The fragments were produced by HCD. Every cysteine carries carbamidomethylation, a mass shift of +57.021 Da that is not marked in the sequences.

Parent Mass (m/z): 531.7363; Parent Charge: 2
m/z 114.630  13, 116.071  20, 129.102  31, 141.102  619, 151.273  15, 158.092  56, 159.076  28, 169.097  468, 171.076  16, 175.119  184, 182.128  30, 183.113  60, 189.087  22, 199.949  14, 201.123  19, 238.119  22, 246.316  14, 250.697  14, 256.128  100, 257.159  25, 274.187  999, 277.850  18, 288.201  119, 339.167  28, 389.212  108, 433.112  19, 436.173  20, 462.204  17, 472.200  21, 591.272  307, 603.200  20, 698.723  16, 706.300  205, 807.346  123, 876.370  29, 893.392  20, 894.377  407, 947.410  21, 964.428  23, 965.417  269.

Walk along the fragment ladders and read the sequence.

Precursor (2+) at m/z 531.7363: neutral mass 1061.458 Da.

In the y series, reading runs from the C-terminus and begins at water plus a proton (19.018):
y1 175.119: +156.101 = R
y2 274.187: +99.068 = V
y3 389.212: +115.025 = D
y5 591.272: +202.060 = a gap, perhaps A + M, or D + S
y6 706.300: +115.028 = tentatively D
y7 807.346: +101.046 = T
y8 894.377: +87.031 = S
y9 965.417: +71.040 = A
Remainder from the last y ion to MH+: 97.05 = P

b series, read from the N-terminus, beginning at a proton (1.007):
b2 169.097: +168.090 = a gap, perhaps A + P
b3 256.128: +87.031 = S
b5 472.200: +216.072 = a gap, perhaps D + T, or E + S

The steps fix PAST{115.028}{202.060}DVR, where a mass stands for residues that they leave open.

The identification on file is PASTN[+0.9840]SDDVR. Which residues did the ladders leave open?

Gap 115.028 -> N[+0.9840] (115.027)
Gap 202.060 -> SD (202.059)
The peptide's calculated mass is 1061.463 Da.

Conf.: almost certain
Interpreted peaks: {"274.19": "y2", "141.10": "a2", "169.10": "b2", "894.38": "y8", "591.27": "y5", "965.42": "y9", "706.30": "y6", "175.12": "y1", "807.35": "y7", "389.21": "y3", "256.13": "b3", "158.09": "y1-NH3", "876.37": "y8-H2O", "159.08": "int(AS)", "339.17": "b4-H2O", "257.16": "y2-NH3", "189.09": "int(ST)", "238.12": "b3-H2O", "472.20": "b5", "947.41": "y9-H2O", "171.08": "int(ST-H2O)"}